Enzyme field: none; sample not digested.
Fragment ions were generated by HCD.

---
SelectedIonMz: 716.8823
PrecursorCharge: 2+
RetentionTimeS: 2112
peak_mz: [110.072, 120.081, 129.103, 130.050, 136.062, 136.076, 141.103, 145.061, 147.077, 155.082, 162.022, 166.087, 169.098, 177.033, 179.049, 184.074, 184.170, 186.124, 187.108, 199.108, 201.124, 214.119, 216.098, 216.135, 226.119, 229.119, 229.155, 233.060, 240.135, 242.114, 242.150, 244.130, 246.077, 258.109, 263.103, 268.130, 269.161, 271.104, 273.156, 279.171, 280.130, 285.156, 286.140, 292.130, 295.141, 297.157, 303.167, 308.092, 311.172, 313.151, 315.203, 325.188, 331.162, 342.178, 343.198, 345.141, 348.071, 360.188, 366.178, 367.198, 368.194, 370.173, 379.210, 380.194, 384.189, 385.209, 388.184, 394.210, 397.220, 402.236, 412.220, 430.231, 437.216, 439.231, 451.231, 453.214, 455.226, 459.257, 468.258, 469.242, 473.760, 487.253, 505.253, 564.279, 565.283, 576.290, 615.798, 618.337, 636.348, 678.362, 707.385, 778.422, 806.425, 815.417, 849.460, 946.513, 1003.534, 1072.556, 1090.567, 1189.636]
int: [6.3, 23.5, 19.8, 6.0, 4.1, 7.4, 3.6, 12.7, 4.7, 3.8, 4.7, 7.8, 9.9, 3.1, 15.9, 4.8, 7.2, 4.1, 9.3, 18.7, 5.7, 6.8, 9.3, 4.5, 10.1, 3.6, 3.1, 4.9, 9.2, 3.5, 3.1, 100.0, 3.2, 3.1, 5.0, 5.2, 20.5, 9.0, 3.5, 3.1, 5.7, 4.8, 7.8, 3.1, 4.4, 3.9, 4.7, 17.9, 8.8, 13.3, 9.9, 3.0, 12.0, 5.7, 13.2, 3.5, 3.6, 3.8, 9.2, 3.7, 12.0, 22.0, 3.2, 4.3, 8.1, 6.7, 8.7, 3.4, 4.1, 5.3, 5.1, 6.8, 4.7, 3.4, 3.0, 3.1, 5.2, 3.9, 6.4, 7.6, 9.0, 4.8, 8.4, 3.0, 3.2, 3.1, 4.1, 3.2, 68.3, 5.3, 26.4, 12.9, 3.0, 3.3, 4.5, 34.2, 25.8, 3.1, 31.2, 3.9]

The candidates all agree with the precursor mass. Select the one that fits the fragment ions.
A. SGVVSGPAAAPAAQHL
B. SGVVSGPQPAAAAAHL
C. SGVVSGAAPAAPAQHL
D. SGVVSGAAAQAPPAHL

The peptide is SGVVSGPAAAPAAQHL (A).

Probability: 99%
Peak assignments: 269.161 y2 | 397.220 y3 | 468.258 y4 | 636.348 y6 | 707.385 y7 | 778.422 y8 | 849.460 y9 | 946.513 y10 | 473.760 y10²⁺ | 1003.534 y11 | 1090.567 y12 | 1189.636 y13 | 145.061 b2 | 244.130 b3 | 343.198 b4 | 430.231 b5 | 487.253 b6 | 379.210 y3-H2O | 380.194 y3-NH3 | 451.231 y4-NH3 | 1072.556 y12-H2O | 226.119 b3-H2O | 325.188 b4-H2O | 412.220 b5-H2O | 469.242 b6-H2O | 216.135 a3 | 315.203 a4 | 402.236 a5 | 459.257 a6 | 141.103 int PA-CO | 155.082 int GP | 169.098 int PA | 187.108 int VS | 214.119 int AAA | 240.135 int PAA | 242.114 int SGP | 297.157 int GPAA | 311.172 int PAAA | 313.151 int SGPA | 368.194 int PAAQ | 505.253 int PAAQH | 110.072 imm. H